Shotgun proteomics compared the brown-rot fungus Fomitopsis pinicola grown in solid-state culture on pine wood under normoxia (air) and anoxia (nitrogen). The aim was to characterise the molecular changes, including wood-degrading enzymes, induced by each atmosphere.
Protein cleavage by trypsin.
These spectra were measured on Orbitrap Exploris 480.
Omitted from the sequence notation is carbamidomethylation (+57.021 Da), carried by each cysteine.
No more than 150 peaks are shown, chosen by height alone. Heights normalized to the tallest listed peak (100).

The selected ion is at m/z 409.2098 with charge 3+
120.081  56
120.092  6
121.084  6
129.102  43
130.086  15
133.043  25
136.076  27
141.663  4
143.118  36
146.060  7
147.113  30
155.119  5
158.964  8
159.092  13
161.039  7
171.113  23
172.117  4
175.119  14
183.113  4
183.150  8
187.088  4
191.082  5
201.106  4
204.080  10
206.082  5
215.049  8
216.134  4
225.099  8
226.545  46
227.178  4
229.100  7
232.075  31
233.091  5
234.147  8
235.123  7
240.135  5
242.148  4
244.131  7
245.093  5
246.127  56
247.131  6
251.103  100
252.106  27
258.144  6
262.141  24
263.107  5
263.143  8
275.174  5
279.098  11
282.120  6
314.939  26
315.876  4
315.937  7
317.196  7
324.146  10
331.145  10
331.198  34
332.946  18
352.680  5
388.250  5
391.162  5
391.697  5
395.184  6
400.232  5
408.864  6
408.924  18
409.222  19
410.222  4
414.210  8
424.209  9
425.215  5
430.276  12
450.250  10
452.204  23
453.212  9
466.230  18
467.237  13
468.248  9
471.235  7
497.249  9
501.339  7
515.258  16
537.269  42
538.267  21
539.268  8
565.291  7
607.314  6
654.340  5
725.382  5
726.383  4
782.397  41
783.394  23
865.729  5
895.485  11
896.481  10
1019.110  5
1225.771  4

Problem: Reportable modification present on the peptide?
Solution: Negative.

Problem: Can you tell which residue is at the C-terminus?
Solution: Lysine (K).

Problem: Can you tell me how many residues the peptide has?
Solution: The peptide has 11 residues.

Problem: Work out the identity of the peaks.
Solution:
| m/z | ion |
|---|---|
| 147.11 | y1 +K |
| 234.15 | y2 +S |
| 331.20 | y3 +P |
| 468.25 | y4 +H |
| 654.34 | y5 +W |
| 725.38 | y6 +A |
| 782.40 | y7 +G |
| 391.70 | y7++ |
| 895.49 | y8 +I |
| 171.11 | b2 +VA |
| 331.15 | b3 +C |
| 129.10 | y1-H2O |
| 130.09 | y1-NH3 |
| 216.13 | y2-H2O |
| 450.25 | y4-H2O |
| 143.12 | a2 |
| 395.18 | internal-AWH |
| 452.20 | internal-GAWH |
| 133.04 | C(cam) immonium |
| 159.09 | W immonium |
| 172.12 | b2 iso1 |
| 453.21 | internal-GAWH iso1 |
| 726.38 | y6 iso1 |
| 783.39 | y7 iso1 |
| 896.48 | y8 iso1 |

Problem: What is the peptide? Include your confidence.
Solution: VACIGAWHPSK, probability 99%

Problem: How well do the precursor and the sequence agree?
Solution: The deviation from the calculated m/z of 409.2097 is +0.2 ppm.

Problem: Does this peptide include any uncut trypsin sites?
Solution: Zero missed sites.

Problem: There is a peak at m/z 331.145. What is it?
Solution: Ion: b3. m/z: 331.145. Corresponds to the first 3 residues (VAC), charge 1+.